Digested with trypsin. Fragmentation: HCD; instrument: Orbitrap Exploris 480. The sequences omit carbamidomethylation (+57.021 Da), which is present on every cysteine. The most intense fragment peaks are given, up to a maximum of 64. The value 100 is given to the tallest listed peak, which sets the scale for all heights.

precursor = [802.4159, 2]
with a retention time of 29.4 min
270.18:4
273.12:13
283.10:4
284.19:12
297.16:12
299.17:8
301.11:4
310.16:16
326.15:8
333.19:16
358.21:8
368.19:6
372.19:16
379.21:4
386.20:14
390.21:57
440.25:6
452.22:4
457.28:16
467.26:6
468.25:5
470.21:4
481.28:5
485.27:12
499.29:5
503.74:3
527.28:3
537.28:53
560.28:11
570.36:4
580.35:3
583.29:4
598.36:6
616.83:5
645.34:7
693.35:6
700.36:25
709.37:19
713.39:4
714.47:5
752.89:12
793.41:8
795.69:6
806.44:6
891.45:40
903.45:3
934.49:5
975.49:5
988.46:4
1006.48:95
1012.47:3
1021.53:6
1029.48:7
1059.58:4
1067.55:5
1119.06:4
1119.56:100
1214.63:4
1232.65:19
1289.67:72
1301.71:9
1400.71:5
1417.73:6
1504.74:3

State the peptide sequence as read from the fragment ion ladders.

The 2+ precursor at m/z 802.4159 corresponds to a neutral mass of 1602.817 Da.

The y series is read from the C-terminus and starts from water plus a proton (19.018):
y? 333.19: +314.17 = a gap consistent with K + W
y? 390.21: +57.02 = G
y? 537.28: +147.07 = F
y? 891.45: +354.17 = K(+226.08)
y? 1006.48: +115.03 = D
y? 1119.56: +113.08 = L/I
y? 1232.65: +113.09 = L/I
y? 1289.67: +57.02 = G
y? 1417.73: +128.06 = Q
Gap between the last y ion and the whole peptide (MH+): 186.09 = a gap consistent with W, or S + V

b series read N-terminus first; origin at a proton (1.007):
b? 372.19: +371.18 = a stretch of undetermined residues
b? 485.27: +113.08 = L/I
b? 598.36: +113.09 = L/I
b? 713.39: +115.03 = D
b? 1067.55: +354.16 = K(+226.08)
b? 1214.63: +147.08 = F

So far the sequence reads [gap 186.09]QGLLDK(+226.08)FG[gap 314.17], with masses in place of the unread parts. Read L as L or I.

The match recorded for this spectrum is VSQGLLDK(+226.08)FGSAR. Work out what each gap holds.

Gap 186.09 -> VS (186.100)
Gap 314.17 -> SAR (314.170)
Total: 1602.819 Da calculated, 1602.817 Da from the precursor.

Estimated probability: 90%
Identified fragments: y8+ (1119.56), y7+ (1006.48), y10+ (1289.67), y4+ (390.21), y5+ (537.28), y6+ (891.45), y11-H2O++ (700.36), y11++ (709.37), y9+ (1232.65), y3+ (333.19), b4+ (372.19), a5+ (457.28), internal SQGL (386.20), internal SQG (273.12), b5+ (485.27), y12++ (752.89), b3-H2O+ (297.16), y8++ (560.28), p-H2O++ (793.41), internal QGL (299.17), y10++ (645.34), y11+ (1417.73), b5-H2O+ (467.26), b6+ (598.36), b5-NH3+ (468.25), y9++ (616.83), y11-NH3+ (1400.71), b8+ (1067.55), b7+ (713.39), internal DK(+226.08) (470.21), internal LDK(+226.08) (583.29), b9+ (1214.63), a6+ (570.36), y7-H2O+ (988.46), y7++ (503.74), b6-H2O+ (580.35)